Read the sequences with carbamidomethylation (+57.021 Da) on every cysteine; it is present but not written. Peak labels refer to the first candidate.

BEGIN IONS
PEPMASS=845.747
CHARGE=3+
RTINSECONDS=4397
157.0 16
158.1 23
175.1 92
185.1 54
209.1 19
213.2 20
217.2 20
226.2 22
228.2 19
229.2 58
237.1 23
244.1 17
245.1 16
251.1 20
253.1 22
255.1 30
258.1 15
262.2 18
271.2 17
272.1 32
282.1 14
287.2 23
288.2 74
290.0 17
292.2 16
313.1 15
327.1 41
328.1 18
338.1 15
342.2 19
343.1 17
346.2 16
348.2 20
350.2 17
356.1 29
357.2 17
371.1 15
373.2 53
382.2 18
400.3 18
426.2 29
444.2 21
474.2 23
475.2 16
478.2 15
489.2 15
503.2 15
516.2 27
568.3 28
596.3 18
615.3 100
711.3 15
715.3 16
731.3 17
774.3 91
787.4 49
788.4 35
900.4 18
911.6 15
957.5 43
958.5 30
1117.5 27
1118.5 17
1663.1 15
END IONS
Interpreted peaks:
175.1 y1 +R
288.2 y2 +I
209.1 y3^2 +E
516.2 y4 +V
615.3 y5 +V
787.4 y7 +GD
900.4 y8 +I
957.5 y9 +G
1117.5 y10 +C
444.2 b4
158.1 y1-NH3
271.2 y2-NH3
185.1 b2-H2O
313.1 b3-H2O
426.2 b4-H2O
157.0 y1-H2O or b3-H2O^2
400.3 y3-NH3 or b7-H2O^2
958.5 y9 13C
1118.5 y10 13C
Peptide matches: {"TTKLHVHDENNECGIGDVVEIR": "very likely"}
PTMs: only the fixed ones
Chemical formula: C105H171N33O38S
Intensity explained: 40%
Backbone bonds with an ion: 10 of 21
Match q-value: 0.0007
Observed mass: 2534.219 Da
Residues whose order the peaks leave open: T1-L4, H5-E12, G16-D17

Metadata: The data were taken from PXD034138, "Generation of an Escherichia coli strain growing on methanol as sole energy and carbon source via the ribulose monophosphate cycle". The biological source of the sample is Escherichia coli. Recorded for this sample: material: cells. Digested with trypsin. Instrument of acquisition: Orbitrap Fusion Lumos. MS2 resolution: low (0.5 m/z tolerance).